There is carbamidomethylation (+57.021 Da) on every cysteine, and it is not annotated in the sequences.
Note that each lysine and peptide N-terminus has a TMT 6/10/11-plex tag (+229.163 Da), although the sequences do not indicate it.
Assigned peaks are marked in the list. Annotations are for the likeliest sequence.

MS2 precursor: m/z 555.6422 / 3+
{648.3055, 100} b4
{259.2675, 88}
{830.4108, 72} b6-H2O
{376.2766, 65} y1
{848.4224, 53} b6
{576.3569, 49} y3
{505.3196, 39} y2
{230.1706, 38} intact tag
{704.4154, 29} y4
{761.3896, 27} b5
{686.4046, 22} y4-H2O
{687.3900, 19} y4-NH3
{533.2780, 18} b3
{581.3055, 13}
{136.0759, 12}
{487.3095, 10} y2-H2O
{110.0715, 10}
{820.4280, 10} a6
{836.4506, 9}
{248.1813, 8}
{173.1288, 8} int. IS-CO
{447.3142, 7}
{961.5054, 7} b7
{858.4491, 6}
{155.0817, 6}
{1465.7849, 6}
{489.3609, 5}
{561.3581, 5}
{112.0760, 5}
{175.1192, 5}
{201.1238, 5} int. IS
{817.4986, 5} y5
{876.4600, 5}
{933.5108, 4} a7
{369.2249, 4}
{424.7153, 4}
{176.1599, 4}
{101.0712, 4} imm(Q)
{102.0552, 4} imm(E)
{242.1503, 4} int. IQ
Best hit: TSDDISIQAEK (99%)
Modified residues: only the fixed ones
Monoisotopic mass: 1663.9034 Da
Error: +0.8 ppm
Explained intensity: 75%
Protein match: Dihydrolipoyl dehydrogenase (bfmBC, P54533)
Organism: Bacillus subtilis
Observed mass: 1663.905 Da
Residues the ladder does not order: T1-D3

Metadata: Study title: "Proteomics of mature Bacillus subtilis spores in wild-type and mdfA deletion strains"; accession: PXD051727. Taxon: Bacillus subtilis PY79. Sample details: strain: PY79; material: mature spores; extract: high pH reversed-phase peptide fraction; fraction: 2. Digestion enzyme: trypsin. The mass spectrometer used for acquisition was Orbitrap Fusion.